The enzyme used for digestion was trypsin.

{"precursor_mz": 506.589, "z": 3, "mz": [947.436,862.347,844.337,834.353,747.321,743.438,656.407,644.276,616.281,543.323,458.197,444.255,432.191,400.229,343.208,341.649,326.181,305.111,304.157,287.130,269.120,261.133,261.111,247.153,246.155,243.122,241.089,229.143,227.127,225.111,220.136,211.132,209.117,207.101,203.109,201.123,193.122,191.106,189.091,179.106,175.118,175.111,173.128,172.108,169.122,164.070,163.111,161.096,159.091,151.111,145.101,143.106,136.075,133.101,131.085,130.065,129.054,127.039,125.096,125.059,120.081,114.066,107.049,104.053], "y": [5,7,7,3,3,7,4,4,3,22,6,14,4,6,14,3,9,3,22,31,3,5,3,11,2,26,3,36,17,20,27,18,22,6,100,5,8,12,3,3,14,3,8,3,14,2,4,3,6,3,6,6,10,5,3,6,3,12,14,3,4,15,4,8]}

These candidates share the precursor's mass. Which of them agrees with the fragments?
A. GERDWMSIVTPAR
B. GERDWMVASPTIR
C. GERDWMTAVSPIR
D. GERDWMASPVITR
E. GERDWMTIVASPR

A fits best. b and y ions matched: 11 for A, 4 for B, 4 for C, 4 for D and 4 for E.

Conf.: 0.99
Assigned peaks: y1 175.12, y2 246.16, y3 343.21, y3++ 172.11, y4 444.26, y5 543.32, y6 656.41, y7 743.44, b4 458.20, b5 644.28, b7 862.35, y3-NH3 326.18, b7-H2O 844.34, a5 616.28, a7 834.35, imm. M 104.05, imm. W 159.09